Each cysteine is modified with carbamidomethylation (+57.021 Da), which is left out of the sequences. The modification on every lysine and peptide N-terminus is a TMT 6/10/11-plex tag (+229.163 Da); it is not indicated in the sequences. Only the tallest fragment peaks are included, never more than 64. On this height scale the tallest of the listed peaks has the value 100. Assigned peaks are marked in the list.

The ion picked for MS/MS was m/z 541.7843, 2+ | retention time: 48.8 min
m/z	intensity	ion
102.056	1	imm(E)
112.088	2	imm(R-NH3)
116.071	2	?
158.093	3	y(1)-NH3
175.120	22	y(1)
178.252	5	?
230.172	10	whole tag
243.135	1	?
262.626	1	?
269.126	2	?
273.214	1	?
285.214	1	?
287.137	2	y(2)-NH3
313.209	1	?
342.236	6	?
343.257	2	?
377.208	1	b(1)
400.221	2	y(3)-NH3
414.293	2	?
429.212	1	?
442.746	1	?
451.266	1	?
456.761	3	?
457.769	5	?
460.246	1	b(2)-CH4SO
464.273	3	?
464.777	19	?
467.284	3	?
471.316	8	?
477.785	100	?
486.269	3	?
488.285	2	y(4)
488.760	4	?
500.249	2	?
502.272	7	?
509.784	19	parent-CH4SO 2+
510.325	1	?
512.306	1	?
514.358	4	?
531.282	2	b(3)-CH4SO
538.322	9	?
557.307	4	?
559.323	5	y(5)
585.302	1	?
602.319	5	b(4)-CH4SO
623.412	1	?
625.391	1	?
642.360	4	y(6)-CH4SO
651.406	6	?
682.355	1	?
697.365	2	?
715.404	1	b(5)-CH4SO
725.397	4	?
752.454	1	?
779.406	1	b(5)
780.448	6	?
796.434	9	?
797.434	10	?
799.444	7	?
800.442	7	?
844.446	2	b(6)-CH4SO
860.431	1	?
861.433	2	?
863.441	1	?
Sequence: M(+15.99)M(+15.99)AALER (probable, 90%)
Mods: oxidation on M1 and oxidation on M2 | Chemical formula: C41[13C]4H80N11[15N]O14S2 | Monoisotopic mass: 1081.5463 Da | Intensity explained: 24% | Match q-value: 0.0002 | Protein match: Transcriptional regulator, LysR family (Dhaf_0616, B8FV36) | Order not fixed by the main ion series: A4-L5

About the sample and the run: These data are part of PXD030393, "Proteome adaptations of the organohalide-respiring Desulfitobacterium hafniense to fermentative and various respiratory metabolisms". Sampled organism(s): Desulfitobacterium hafniense DCB-2. The sample: strain: DCB-2; material: cells; extract: OFF-Gel peptide fraction; fraction: 07. The proteins had been digested by trypsin. The measurements used Orbitrap Fusion Lumos as the mass spectrometer and HCD for fragmentation.